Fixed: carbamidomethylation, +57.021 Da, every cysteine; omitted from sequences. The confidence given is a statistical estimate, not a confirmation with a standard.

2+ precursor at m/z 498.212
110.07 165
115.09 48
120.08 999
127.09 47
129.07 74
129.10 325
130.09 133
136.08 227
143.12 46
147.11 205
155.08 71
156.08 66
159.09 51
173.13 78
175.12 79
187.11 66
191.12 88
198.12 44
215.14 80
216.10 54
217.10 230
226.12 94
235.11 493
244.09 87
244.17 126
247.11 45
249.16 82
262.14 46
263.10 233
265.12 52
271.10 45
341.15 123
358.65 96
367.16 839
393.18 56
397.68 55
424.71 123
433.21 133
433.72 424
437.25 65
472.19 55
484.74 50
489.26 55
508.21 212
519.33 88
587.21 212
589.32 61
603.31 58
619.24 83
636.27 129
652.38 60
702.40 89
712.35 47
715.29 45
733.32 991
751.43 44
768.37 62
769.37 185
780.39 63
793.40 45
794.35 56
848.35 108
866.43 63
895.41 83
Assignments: y1 147.11 | y2 262.14 | y3 393.18 | y4 508.21 | y5 636.27 | y6 733.32 | y6(2+) 367.16 | y7 848.35 | b2 263.10 | y1-H2O 129.10 | y1-NH3 130.09 | y5-NH3 619.24 | y6-NH3(2+) 358.65 | a2 235.11 | int. PQ-CO 198.12 | int. QD-CO 216.10 | int. PQ 226.12 | int. QD 244.09 | int. DPQ 341.15 | int. PQDM 472.19 | int. PQDMD 587.21 | imm F 120.08
Call: FDPQDMDK [99%]
Bonds covered: 7 of 7
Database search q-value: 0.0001
From protein: Protein unc-45 homolog B (Unc45b, Q8CGY6)
Order not shown by the fragments: none

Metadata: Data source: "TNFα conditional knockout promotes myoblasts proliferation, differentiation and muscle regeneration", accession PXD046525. Sampled organism(s): Mus musculus. Experimental condition: material: primary myoblasts; genotype: floxed control (Tnf flox); time: 2 days differentiation; extract: cytoplasmic protein fraction. Digestion enzyme: trypsin. MS instrument: Orbitrap Exploris 480 | fragmentation: HCD.